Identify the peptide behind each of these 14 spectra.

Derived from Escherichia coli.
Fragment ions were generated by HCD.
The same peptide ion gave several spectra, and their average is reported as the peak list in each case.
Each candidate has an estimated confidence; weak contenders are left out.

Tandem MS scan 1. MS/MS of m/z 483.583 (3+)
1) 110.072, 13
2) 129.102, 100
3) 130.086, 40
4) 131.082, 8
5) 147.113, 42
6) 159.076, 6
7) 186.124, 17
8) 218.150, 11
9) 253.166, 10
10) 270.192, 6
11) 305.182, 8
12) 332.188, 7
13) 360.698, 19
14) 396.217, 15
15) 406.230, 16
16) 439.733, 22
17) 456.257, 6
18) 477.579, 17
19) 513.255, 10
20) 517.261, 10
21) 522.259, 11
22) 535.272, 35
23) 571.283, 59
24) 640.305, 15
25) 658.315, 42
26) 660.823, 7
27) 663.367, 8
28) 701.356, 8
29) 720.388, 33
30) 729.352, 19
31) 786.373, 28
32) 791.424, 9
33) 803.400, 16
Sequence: LREGN[Deamidated]SAGKETSAK - 0.99
Formula: C58H101N19O24; Share of listed intensity explained: 95%; Backbone bonds with an ion: 11 of 13
Peak annotations: {"y1-H2O": 129.102, "y1-NH3": 130.086, "int SA-CO": 131.082, "y1": 147.113, "int SA": 159.076, "int GK": 186.124, "y2": 218.150, "b2-NH3": 253.166, "b2": 270.192, "y3": 305.182, "y6^2": 332.188, "y7^2": 360.698, "y8^2": 396.217, "y4": 406.230, "y9^2": 439.733, "b4": 456.257, "prec-H2O^3": 477.579, "b10-H2O^2": 513.255, "y5-H2O": 517.261, "b10^2": 522.259, "y5": 535.272, "b5": 571.283, "b6-H2O": 640.305, "b6": 658.315, "y6": 663.367, "a7": 701.356, "y7": 720.388, "b7": 729.352, "b8": 786.373, "y8": 791.424}

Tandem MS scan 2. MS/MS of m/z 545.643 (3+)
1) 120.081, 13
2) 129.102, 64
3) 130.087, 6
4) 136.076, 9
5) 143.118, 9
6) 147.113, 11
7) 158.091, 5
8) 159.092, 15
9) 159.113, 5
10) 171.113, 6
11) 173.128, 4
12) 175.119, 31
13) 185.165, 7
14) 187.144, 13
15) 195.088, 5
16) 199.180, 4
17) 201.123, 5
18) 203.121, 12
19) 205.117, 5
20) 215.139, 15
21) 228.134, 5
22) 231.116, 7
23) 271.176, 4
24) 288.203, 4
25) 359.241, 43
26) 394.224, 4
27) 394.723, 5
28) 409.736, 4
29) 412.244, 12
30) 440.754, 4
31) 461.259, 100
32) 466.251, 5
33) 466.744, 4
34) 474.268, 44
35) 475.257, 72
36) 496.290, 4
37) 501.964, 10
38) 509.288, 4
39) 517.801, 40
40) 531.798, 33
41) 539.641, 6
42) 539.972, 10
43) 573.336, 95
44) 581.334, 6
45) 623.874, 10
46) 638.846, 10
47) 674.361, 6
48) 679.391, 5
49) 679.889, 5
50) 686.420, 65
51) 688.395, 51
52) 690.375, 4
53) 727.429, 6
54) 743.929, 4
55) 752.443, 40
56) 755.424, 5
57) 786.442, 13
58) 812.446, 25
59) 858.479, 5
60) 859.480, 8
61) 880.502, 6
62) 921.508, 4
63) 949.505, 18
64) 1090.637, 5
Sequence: MKERPIGHLVDALR - 0.99
Formula: C71H123N23O19S; Share of listed intensity explained: 64%; Backbone bonds with an ion: 12 of 13
Peak annotations: {"int IG-CO": 143.118, "y1-NH3": 158.091, "int IG": 171.113, "y1": 175.119, "int GH": 195.088, "y2-NH3": 271.176, "y2": 288.203, "y3": 359.241, "y7^2": 412.244, "y8^2": 440.754, "b8-H2O^2": 466.251, "b8-NH3^2": 466.744, "y4": 474.268, "b8^2": 475.257, "int ERPI": 496.290, "y13^3": 501.964, "b9^2": 531.798, "prec-H2O^3": 539.641, "prec-NH3^3": 539.972, "y5": 573.336, "b10^2": 581.334, "y11^2": 623.874, "b11^2": 638.846, "b12^2": 674.361, "y12-H2O^2": 679.391, "y12-H2O^2 iso1": 679.889, "y6": 686.420, "y12^2": 688.395, "a6": 727.429, "y13-NH3^2": 743.929, "y13^2": 752.443, "b6": 755.424, "b7": 812.446, "y8": 880.502, "a8": 921.508, "b8": 949.505, "y10": 1090.637}

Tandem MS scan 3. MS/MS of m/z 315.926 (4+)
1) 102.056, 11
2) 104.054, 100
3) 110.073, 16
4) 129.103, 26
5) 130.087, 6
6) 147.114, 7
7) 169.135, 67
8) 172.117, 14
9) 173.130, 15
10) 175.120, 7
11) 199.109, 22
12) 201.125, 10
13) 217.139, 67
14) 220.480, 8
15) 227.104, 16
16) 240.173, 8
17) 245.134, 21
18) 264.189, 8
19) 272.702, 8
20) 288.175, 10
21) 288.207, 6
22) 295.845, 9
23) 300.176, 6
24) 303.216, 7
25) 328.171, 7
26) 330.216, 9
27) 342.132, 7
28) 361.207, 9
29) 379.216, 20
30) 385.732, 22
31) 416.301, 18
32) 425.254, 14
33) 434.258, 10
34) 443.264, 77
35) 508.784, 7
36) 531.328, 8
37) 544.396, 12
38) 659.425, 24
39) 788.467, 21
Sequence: MLMPEDKIRK - 0.99
Formula: C54H97N15O15S2; Share of listed intensity explained: 71%; Backbone bonds with an ion: 8 of 9
Peak annotations: {"immonium E": 102.056, "immonium M": 104.054, "y1-H2O": 129.103, "y1-NH3": 130.087, "y1": 147.114, "int PE-CO": 199.109, "a2": 217.139, "y5^3": 220.480, "int PE": 227.104, "b2": 245.134, "y4-NH3^2": 264.189, "y4^2": 272.702, "y7^3": 295.845, "y2": 303.216, "y5^2": 330.216, "int PED": 342.132, "y6-H2O^2": 385.732, "y3": 416.301, "y7-H2O^2": 434.258, "y7^2": 443.264, "y8^2": 508.784, "y4": 544.396, "y5": 659.425, "y6": 788.467}

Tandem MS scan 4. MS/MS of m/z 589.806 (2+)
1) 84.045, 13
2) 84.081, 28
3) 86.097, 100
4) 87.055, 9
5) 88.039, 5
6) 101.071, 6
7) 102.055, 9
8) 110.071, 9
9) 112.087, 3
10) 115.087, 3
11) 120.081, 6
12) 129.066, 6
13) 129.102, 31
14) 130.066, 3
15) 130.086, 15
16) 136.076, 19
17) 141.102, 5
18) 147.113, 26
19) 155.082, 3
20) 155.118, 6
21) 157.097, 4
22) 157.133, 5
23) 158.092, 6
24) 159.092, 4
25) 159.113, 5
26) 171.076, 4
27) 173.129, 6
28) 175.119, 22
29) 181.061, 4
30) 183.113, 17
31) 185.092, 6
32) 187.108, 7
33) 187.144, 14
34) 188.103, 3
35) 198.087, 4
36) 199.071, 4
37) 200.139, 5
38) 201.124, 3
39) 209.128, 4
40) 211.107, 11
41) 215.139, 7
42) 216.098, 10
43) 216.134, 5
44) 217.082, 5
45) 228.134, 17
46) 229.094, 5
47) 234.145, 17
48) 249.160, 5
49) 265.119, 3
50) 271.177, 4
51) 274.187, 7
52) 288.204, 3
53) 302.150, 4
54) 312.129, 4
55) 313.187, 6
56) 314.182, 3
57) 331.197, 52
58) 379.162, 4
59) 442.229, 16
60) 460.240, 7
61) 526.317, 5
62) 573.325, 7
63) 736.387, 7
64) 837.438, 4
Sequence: LNNTYIEPSK - 0.99
Formula: C52H83N13O18; Share of listed intensity explained: 69%; Backbone bonds with an ion: 8 of 9
Peak annotations: {"immonium E-H2O": 84.045, "immonium K-NH3": 84.081, "immonium L/I": 86.097, "immonium N": 87.055, "immonium E": 102.055, "y1-H2O": 129.102, "y1-NH3": 130.086, "immonium Y": 136.076, "y1": 147.113, "int PS-CO": 157.097, "int PS": 185.092, "int NT-CO": 188.103, "int NT-H2O": 198.087, "a2": 200.139, "b2-NH3": 211.107, "int NT": 216.098, "y2-H2O": 216.134, "b2": 228.134, "int NN": 229.094, "y2": 234.145, "int TY": 265.119, "y3-H2O": 313.187, "a3": 314.182, "y3": 331.197, "int NTY": 379.162, "y4-H2O": 442.229, "y4": 460.240, "y5": 573.325, "y6": 736.387, "y7": 837.438}

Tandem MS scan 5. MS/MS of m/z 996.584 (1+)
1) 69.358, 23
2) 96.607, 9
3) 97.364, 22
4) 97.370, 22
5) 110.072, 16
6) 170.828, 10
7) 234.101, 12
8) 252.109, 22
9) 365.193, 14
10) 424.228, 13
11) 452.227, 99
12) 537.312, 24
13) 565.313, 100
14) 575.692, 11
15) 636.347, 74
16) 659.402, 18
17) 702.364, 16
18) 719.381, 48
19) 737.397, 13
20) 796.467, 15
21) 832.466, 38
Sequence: LSHNIATLK - 0.99
Formula: C44H77N13O13; Share of listed intensity explained: 80%; Backbone bonds with an ion: 6 of 8
Peak annotations: {"immonium H": 110.072, "int HN": 252.109, "int HNI": 365.193, "a4": 424.228, "b4": 452.227, "a5": 537.312, "b5": 565.313, "b6": 636.347, "y6": 659.402, "b7-H2O": 719.381, "b7": 737.397, "y7": 796.467, "b8-H2O": 832.466}

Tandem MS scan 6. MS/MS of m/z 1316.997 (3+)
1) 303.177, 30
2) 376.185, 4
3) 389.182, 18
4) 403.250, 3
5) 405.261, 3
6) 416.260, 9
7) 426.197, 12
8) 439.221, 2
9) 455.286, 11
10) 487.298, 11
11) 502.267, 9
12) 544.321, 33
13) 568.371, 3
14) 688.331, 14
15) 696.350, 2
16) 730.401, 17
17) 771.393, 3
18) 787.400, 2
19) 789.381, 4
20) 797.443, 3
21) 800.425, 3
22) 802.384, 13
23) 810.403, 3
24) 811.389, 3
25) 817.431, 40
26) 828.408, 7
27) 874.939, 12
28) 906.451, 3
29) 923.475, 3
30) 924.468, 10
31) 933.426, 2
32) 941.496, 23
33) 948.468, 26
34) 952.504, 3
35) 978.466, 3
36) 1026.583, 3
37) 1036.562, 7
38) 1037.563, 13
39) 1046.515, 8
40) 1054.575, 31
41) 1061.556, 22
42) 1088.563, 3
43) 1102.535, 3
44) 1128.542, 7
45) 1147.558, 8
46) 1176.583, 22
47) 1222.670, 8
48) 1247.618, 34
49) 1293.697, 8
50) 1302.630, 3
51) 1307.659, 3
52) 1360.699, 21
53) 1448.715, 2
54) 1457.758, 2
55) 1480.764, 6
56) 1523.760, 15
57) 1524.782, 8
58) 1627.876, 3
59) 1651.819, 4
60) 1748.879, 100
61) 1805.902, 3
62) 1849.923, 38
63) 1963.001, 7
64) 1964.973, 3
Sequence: LLLDIN[Deamidated]DSGLPAAGEFLDMITPQYLADLMSWGAIGAR - 0.99
Formula: C178H278N42O55S2; Share of listed intensity explained: 74%; Backbone bonds with an ion: 19 of 36
Peak annotations: {"y3": 303.177, "int FLD": 376.185, "int PQY": 389.182, "y4": 416.260, "int PAAGE": 426.197, "b4": 455.286, "y5": 487.298, "int PQYL": 502.267, "y6": 544.321, "b5": 568.371, "int PQYLAD": 688.331, "y7": 730.401, "y8": 817.431, "y16^2": 874.939, "b9-H2O": 924.468, "y9": 948.468, "b10-H2O": 1037.563, "y10": 1061.556, "y11": 1176.583, "y12": 1247.618, "y13": 1360.699, "b15": 1480.764, "y14": 1523.760, "y14 iso1": 1524.782, "y15": 1651.819, "y16": 1748.879, "y17": 1849.923, "y18": 1963.001}

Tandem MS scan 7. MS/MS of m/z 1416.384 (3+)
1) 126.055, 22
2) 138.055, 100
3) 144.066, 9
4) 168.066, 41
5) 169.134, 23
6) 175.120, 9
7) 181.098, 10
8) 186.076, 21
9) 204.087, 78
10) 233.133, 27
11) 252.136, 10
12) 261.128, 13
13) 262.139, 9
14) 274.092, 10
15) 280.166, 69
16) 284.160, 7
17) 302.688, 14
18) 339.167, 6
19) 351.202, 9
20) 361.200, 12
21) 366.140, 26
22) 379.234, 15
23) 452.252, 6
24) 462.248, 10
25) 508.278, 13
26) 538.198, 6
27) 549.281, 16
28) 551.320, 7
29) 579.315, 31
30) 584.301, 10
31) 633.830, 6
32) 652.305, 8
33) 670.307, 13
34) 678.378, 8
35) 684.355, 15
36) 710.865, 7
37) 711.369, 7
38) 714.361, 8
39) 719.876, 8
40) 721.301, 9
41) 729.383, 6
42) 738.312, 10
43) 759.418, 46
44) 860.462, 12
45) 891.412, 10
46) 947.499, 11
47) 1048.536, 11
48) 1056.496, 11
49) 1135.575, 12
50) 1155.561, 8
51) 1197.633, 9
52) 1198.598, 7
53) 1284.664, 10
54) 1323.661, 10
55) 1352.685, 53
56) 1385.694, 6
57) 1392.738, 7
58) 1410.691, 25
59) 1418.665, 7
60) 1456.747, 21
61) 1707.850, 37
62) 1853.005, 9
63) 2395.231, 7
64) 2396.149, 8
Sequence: M[Oxidation]LPNNKPTATTVTAPVTVPTASTTEPTVSSTSTSTPISTWR - 0.90
Formula: C182H300N48O66S; Share of listed intensity explained: 33%; Backbone bonds with an ion: 18 of 40
Peak annotations: {"y1": 175.120, "a2": 233.133, "b2": 261.128, "y2": 361.200, "y3": 462.248, "y4": 549.281, "b11-H2O^2": 584.301, "b12-H2O^2": 633.830, "b13-H2O^2": 684.355, "b6": 714.361, "b14-H2O^2": 719.876, "y6": 759.418, "y7": 860.462, "y8": 947.499, "y9": 1048.536, "y10": 1135.575, "b24-NH3^2": 1197.633, "b12": 1284.664, "y12": 1323.661, "b13": 1385.694, "b14-CH4SO": 1392.738, "y13": 1410.691, "b14": 1456.747, "y16": 1707.850, "b18": 1853.005}

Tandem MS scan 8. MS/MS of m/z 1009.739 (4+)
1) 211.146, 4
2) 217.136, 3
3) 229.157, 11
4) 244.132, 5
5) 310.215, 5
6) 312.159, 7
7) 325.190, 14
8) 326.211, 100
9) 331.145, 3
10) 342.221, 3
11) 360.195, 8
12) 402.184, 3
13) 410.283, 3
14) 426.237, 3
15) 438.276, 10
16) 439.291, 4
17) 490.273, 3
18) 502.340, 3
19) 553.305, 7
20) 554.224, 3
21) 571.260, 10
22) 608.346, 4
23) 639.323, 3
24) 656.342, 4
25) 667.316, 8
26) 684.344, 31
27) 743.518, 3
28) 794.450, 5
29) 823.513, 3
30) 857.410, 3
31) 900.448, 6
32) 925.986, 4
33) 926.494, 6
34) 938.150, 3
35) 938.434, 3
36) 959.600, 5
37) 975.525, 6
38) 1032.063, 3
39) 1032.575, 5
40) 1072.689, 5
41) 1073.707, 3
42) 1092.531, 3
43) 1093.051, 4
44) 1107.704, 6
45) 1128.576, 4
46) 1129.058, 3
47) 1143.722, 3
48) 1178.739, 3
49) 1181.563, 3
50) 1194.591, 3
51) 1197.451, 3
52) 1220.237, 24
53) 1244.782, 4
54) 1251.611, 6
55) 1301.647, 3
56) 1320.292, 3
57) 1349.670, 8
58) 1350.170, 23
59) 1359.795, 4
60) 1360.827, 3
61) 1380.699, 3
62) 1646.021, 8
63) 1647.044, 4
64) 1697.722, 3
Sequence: MAQAVAEMSHYAEYDYLIVNDDFDTALTDLKTIIR - 0.90
Formula: C179H275N43O59S2; Share of listed intensity explained: 13%; Backbone bonds with an ion: 13 of 34
Peak annotations: {"b3": 331.145, "b4": 402.184, "y4": 502.340, "y6": 743.518, "y16^2": 925.986, "y16^2 iso1": 926.494, "y8": 959.600, "y17^2": 975.525, "y18^2": 1032.063, "y18^2 iso1": 1032.575, "y9": 1072.689, "y9 iso1": 1073.707, "y10": 1143.722, "y11": 1244.782, "y12": 1359.795, "b15": 1697.722}

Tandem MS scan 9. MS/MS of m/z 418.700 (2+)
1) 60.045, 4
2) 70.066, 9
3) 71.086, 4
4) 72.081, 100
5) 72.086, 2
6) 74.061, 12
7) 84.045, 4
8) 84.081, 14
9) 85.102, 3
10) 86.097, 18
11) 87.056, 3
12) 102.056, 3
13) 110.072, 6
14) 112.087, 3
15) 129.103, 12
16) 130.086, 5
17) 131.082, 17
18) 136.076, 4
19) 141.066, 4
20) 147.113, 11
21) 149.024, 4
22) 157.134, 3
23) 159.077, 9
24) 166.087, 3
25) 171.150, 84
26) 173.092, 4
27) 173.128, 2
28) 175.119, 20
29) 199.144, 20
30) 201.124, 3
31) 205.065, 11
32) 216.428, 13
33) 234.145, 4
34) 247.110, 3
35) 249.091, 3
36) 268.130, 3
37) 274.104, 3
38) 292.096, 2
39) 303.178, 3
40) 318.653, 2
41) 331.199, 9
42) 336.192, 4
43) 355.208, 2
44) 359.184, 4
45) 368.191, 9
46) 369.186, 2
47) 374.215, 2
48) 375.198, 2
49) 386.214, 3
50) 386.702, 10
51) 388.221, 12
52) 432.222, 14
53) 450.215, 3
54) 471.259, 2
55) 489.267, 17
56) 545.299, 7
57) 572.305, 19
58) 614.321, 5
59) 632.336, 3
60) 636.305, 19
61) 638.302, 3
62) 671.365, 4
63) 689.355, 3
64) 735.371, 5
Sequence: M[Oxidation]GSIGAER - 0.90
Formula: C32H57N11O13S; Share of listed intensity explained: 19%; Backbone bonds with an ion: 6 of 7
Peak annotations: {"immonium S": 60.045, "immonium E-H2O": 84.045, "immonium L/I": 86.097, "immonium E": 102.056, "immonium R-NH3": 112.087, "b2-CH4SO": 141.066, "y1": 175.119, "b2": 205.065, "b3": 292.096, "y3": 375.198, "prec-CH4SO^2": 386.702, "y4": 432.222, "y5": 545.299, "y6-H2O": 614.321, "y6": 632.336, "y7": 689.355}

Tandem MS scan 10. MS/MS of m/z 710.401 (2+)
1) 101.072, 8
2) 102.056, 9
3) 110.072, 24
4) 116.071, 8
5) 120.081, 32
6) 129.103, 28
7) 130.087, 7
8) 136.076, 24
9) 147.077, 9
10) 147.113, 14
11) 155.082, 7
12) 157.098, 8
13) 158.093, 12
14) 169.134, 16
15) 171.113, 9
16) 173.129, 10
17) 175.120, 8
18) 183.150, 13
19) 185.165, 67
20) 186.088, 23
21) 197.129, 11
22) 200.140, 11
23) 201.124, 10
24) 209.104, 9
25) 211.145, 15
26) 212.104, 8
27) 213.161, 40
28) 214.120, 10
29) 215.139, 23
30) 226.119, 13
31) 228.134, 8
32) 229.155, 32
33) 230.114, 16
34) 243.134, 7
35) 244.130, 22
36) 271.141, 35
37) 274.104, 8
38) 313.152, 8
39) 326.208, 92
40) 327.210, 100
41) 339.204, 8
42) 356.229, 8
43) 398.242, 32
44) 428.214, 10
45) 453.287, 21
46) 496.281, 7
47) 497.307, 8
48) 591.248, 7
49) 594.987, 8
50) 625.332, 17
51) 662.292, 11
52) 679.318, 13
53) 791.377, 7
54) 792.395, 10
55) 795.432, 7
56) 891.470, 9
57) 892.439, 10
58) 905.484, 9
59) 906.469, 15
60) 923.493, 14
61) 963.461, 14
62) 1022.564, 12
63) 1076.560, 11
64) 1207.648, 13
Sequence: LVNAVQQDVHAIL - 0.99
Formula: C63H106N18O19; Share of listed intensity explained: 35%; Backbone bonds with an ion: 6 of 12
Peak annotations: {"immonium Q": 101.072, "immonium H": 110.072, "a2": 185.165, "b2": 213.161, "b3": 327.210, "b4": 398.242, "y4": 453.287, "b5": 497.307, "y7": 795.432, "y8-H2O": 905.484, "y8-NH3": 906.469, "y8": 923.493, "y9": 1022.564, "y10-NH3": 1076.560, "y11": 1207.648}

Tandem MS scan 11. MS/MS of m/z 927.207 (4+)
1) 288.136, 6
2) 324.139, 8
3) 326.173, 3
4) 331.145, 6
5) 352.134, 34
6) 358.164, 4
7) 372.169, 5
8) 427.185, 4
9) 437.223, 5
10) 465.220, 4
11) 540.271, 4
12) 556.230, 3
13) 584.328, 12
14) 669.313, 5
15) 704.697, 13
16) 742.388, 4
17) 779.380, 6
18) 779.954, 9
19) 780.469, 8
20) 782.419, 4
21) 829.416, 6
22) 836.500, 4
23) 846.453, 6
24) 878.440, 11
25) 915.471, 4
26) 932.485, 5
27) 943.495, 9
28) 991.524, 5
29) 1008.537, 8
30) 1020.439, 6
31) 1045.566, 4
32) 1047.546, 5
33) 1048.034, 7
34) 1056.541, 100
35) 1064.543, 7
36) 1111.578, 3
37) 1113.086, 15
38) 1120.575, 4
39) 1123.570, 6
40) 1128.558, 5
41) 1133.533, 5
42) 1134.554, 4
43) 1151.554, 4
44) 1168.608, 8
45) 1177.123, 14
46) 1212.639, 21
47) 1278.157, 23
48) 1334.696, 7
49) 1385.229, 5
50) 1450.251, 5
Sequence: M[Oxidation]GFIEDVETIMAQIPEGHQTALFSATMPEAIRR - 0.90
Formula: C161H257N43O51S3; Share of listed intensity explained: 70%; Backbone bonds with an ion: 12 of 32
Peak annotations: {"b3-CH4SO": 288.136, "a3": 324.139, "int MAQ": 331.145, "b3": 352.134, "int IED": 358.164, "a4": 437.223, "b4": 465.220, "y19^3": 704.697, "y20^3": 742.388, "y14^2": 782.419, "y15^2": 846.453, "y17^2": 943.495, "b9-H2O": 1020.439, "y19-H2O^2": 1047.546, "y19-NH3^2": 1048.034, "y19^2": 1056.541, "y20^2": 1113.086, "b10-H2O": 1133.533, "b10-H2O iso1": 1134.554, "y21-NH3^2": 1168.608, "y21^2": 1177.123, "y22^2": 1212.639, "y23^2": 1278.157, "y24^2": 1334.696, "y25^2": 1385.229}

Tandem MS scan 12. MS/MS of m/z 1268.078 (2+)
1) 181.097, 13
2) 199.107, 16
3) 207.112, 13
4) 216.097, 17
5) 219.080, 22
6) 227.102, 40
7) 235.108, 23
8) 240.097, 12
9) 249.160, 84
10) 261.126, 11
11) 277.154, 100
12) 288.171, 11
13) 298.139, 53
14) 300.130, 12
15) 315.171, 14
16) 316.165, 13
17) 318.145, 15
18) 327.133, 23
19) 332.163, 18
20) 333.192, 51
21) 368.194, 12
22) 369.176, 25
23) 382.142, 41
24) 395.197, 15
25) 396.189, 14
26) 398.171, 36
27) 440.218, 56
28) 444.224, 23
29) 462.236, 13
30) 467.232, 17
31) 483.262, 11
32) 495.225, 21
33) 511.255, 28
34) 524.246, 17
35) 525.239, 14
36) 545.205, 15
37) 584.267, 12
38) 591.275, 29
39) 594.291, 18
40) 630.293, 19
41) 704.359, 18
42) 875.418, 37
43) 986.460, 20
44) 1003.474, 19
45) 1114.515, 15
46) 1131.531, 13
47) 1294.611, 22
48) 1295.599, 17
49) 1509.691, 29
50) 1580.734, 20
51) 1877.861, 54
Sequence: LYYAM[Oxidation]PEAASQYQQGNIEEWK - 0.99
Formula: C114H163N27O37S; Share of listed intensity explained: 82%; Backbone bonds with an ion: 14 of 20
Peak annotations: {"int PE-CO": 199.107, "int YA-CO": 207.112, "int SQ": 216.097, "int AM[Oxidation]": 219.080, "int PE": 227.102, "int YA": 235.108, "a2": 249.160, "b2": 277.154, "int PEA": 298.139, "int QGN": 300.130, "y2-NH3": 316.165, "int YY": 327.133, "y2": 333.192, "int PEAA": 369.176, "int YAM[Oxidation]": 382.142, "int YYA": 398.171, "b3": 440.218, "y3-H2O": 444.224, "y3": 462.236, "a4": 483.262, "b4": 511.255, "int YYAM[Oxidation]": 545.205, "int PEAASQ": 584.267, "y4": 591.275, "b5-CH4SO": 594.291, "y5": 704.359, "y7": 875.418, "y8-NH3": 986.460, "y8": 1003.474, "y9-NH3": 1114.515, "y9": 1131.531, "y10": 1294.611, "y10 iso1": 1295.599, "y12": 1509.691, "y13": 1580.734, "y16": 1877.861}

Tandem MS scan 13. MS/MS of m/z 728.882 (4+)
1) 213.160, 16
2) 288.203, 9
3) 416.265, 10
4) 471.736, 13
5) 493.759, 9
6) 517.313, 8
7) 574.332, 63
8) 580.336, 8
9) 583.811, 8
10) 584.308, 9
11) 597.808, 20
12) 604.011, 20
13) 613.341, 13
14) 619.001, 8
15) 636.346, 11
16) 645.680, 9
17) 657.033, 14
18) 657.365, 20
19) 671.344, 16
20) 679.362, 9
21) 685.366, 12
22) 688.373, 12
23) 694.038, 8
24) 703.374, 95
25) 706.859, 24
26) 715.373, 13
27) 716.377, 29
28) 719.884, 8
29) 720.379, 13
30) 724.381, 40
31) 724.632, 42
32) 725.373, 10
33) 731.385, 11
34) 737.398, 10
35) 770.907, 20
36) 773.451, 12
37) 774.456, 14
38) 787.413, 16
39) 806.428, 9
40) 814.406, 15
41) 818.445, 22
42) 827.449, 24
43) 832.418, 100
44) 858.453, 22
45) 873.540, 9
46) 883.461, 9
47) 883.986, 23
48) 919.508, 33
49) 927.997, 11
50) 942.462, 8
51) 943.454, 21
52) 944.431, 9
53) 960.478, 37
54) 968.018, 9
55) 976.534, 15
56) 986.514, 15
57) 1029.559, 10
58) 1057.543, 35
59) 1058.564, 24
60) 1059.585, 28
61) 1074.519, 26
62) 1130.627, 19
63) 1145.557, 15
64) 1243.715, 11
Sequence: MIRISDAAQAHFAKLLAN[Deamidated]QEEGTQIR - 0.99
Formula: C125H206N38O40S; Share of listed intensity explained: 71%; Backbone bonds with an ion: 19 of 25
Peak annotations: {"y2": 288.203, "y3": 416.265, "y8-H2O^2": 471.736, "b9^2": 493.759, "y4": 517.313, "y5": 574.332, "b11^2": 597.808, "b17^3": 613.341, "b12^2": 671.344, "y6-H2O": 685.366, "a6": 688.373, "y6": 703.374, "b13^2": 706.859, "b6": 716.377, "prec-H2O^4": 724.381, "prec-NH3^4": 724.632, "b14^2": 770.907, "b7": 787.413, "y7-H2O": 814.406, "b15-H2O^2": 818.445, "b15^2": 827.449, "y7": 832.418, "b8": 858.453, "b16^2": 883.986, "b17^2": 919.508, "y8-H2O": 942.462, "y8-NH3": 943.454, "y8": 960.478, "b18-H2O^2": 968.018, "b9": 986.514, "a10": 1029.559, "b10": 1057.543, "b10 iso1": 1058.564, "b10 iso2": 1059.585}

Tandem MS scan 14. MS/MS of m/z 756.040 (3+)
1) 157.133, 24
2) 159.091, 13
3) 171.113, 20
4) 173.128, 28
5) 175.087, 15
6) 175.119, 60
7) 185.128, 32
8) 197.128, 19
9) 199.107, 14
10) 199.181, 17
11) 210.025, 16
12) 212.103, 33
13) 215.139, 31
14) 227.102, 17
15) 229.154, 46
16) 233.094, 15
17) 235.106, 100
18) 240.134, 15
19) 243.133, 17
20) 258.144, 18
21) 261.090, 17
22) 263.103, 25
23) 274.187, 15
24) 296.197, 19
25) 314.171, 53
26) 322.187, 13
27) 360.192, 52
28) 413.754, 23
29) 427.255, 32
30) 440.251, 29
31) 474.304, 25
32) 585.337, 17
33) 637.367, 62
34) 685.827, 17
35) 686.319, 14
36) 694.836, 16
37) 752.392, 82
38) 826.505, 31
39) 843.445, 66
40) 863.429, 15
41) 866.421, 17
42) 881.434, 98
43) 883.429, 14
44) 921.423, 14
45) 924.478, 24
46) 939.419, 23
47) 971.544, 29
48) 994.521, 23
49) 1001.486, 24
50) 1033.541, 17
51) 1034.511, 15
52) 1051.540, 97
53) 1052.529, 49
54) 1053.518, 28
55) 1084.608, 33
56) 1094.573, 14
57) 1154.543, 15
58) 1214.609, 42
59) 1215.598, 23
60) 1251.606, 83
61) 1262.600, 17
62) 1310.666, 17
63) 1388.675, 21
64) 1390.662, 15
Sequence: LSGYGKDMSLYGLEDYTVVR - 0.99
Formula: C101H156N24O33S; Share of listed intensity explained: 39%; Backbone bonds with an ion: 11 of 19
Peak annotations: {"a2": 173.128, "y1": 175.119, "b3-H2O": 240.134, "b3": 258.144, "y2": 274.187, "y4": 474.304, "y5": 637.367, "y6": 752.392, "y7-H2O": 863.429, "y7": 881.434, "b9-H2O": 921.423, "b9": 939.419, "y8": 994.521, "y9-H2O": 1033.541, "y9": 1051.540, "y9 iso1": 1052.529, "y9 iso2": 1053.518, "y10": 1214.609, "y10 iso1": 1215.598, "y11-NH3": 1310.666}